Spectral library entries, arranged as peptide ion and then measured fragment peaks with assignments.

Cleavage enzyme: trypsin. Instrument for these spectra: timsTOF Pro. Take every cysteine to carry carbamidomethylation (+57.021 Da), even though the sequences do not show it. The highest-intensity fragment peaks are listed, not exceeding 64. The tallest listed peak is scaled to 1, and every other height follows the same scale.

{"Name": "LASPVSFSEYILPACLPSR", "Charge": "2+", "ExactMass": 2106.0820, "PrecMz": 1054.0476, "MZ": [359.201, 468.280, 472.286, 500.254, 555.310, 587.284, 623.245, 626.363, 632.316, 647.302, 674.385, 683.381, 685.372, 702.379, 703.360, 726.331, 736.331, 754.343, 782.454, 789.418, 800.406, 810.368, 900.447, 913.489, 923.444, 952.553, 1010.486, 1026.572, 1063.511, 1081.519, 1123.564, 1124.566, 1176.595, 1189.640, 1194.602, 1289.671, 1307.691, 1318.681, 1405.713, 1552.791, 1639.818, 1817.924, 1835.930, 1904.962, 1922.962, 1924.992, 2071.065, 2089.067, 2105.187, 2107.086, 2109.962], "abundance": [0.055, 0.045, 0.030, 0.015, 0.027, 0.017, 0.013, 0.034, 0.012, 0.015, 0.016, 0.098, 0.013, 0.079, 0.019, 0.014, 0.011, 0.017, 0.028, 0.037, 0.675, 0.013, 0.033, 0.263, 0.016, 0.013, 0.014, 0.119, 0.022, 0.063, 0.013, 0.013, 0.018, 0.085, 0.085, 0.013, 0.112, 0.025, 0.048, 0.014, 0.018, 0.013, 0.256, 0.024, 0.112, 0.014, 0.034, 0.101, 0.015, 1.000, 0.054], "assignment": ["y3", "b5", "y4", "", "b6", "", "", "", "y5", "internal PVSFSE", "a7", "", "", "b7", "y6", "", "", "", "", "b8", "y7", "", "b9-H2O", "y8", "", "", "", "y9", "b10-H2O", "b10", "", "", "b11-H2O", "y10", "b11", "b12-H2O", "b12", "y11", "y12", "y13", "y14", "y16-H2O", "y16", "y17-H2O", "y17", "", "", "", "", "precursor", ""]}
Probability: 99%